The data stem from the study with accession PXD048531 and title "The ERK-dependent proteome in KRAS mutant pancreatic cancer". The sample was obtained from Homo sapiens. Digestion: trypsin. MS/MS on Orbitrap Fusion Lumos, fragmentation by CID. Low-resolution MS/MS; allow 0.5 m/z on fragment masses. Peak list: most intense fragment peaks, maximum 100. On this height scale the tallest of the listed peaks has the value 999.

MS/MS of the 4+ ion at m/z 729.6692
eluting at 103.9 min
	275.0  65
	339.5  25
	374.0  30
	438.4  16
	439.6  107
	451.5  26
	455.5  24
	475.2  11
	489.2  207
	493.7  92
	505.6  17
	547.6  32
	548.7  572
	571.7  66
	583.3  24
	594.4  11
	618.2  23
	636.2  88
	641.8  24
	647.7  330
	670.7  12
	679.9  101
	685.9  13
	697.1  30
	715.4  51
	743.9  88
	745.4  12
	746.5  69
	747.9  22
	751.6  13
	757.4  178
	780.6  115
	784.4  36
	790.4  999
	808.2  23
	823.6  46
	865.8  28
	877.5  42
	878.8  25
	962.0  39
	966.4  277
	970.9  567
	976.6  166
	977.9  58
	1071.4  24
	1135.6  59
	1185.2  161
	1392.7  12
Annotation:
439.6 b5++
451.5 y1
489.2 b6++
493.7 y6++
548.7 y2
636.2 y8++
647.7 y15+++
743.9 y11++
746.5 b4
808.2 y12++
823.6 b13++
865.8 y13++
877.5 b5
966.4 b15++
970.9 y15++
976.6 b6
1071.4 b17++
Peptide matches:
#1 [+304.2071]-SLLQMVPLDEGASERPLQVPK[+304.2071]: 99%
Bonds covered: 11 of 20; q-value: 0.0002; Organism: Homo sapiens